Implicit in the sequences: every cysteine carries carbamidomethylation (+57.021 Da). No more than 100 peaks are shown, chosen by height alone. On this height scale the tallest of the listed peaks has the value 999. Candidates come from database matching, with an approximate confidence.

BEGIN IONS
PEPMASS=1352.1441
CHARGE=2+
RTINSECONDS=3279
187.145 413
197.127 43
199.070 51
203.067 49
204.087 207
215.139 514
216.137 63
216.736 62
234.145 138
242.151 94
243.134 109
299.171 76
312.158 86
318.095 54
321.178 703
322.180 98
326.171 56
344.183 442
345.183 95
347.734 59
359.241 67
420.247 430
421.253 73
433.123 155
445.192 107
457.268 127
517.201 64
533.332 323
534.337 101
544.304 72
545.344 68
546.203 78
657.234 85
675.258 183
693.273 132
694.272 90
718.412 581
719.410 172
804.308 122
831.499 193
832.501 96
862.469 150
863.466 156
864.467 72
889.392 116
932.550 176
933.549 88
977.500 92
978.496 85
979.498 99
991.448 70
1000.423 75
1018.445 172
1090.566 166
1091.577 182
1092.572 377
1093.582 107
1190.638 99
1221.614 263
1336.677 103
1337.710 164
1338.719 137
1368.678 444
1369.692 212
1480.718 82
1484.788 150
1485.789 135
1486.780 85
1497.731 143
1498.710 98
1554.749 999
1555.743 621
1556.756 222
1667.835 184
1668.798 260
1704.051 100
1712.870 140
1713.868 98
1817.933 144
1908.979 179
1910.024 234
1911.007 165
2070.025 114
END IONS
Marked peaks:
234.145: y2 +SK
321.178: y3 +S
420.247: y4 +V
533.332: y5 +I
718.412: y7 +GQ
831.499: y8 +L
932.550: y9 +T
1092.572: y10 +C
1221.614: y11 +E
1368.678: y12 +F
1497.731: y13 +E
1554.749: y14 +G
1667.835: y15 +L
215.139: b2 +TI
344.183: b3 +E
457.268: b4 +L
544.304: b5 +S
889.392: b8 +DDD
216.137: y2-H2O
1480.718: y13-NH3
197.127: b2-H2O
326.171: b3-H2O
1018.445: b9-H2O
187.145: a2
203.067: internal SD
242.151: internal QI
243.134: internal IE
299.171: internal LGQ
318.095: internal SDD
433.123: internal SDDD
445.192: internal ELSD
322.180: y3 13C
421.253: y4 13C
534.337: y5 13C
719.410: y7 13C
832.501: y8 13C
933.549: y9 13C
1093.582: y10 13C
1369.692: y12 13C
1555.743: y14 13C
1556.756: y14 13C2
Best candidate: TIELSDDDFLGEFECTLGQIVSSK, 0.99
Theoretical neutral mass: 2702.2633 Da; Precursor neutral mass: 2702.274 Da; Residues the ladder does not order: T1-I2, G18-Q19, S23-K24

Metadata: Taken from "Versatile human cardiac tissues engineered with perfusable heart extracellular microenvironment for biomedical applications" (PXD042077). Biological source: Sus scrofa domesticus. Experimental condition: material: decellularized heart extracellular matrix hydrogel. The protein sample was treated with trypsin for digestion. Mass spectrometer: Q Exactive HF. Fragmentation method: HCD.